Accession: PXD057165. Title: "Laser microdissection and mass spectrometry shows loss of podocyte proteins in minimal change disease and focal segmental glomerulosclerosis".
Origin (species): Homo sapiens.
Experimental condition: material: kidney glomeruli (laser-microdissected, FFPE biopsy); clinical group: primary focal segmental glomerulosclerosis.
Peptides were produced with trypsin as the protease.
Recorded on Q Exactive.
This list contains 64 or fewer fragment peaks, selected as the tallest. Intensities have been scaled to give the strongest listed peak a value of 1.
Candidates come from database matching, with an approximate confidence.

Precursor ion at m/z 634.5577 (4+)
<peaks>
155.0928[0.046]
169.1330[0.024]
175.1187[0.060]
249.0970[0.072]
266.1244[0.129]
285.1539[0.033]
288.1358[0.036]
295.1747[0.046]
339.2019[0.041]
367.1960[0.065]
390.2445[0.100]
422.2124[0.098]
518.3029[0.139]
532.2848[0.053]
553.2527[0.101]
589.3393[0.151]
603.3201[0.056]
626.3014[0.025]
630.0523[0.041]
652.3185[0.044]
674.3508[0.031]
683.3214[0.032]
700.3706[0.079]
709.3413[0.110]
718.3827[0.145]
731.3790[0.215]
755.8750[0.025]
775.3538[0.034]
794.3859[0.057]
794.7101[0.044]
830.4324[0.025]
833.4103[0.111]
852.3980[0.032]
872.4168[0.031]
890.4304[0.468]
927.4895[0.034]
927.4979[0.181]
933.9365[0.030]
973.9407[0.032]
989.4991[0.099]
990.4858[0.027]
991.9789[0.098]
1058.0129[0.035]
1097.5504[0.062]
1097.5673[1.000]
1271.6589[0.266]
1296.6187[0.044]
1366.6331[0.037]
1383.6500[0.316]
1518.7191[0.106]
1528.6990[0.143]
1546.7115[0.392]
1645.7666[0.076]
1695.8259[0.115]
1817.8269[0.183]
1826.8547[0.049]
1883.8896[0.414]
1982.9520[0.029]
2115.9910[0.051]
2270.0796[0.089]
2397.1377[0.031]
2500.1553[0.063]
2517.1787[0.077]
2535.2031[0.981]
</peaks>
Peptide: unidentified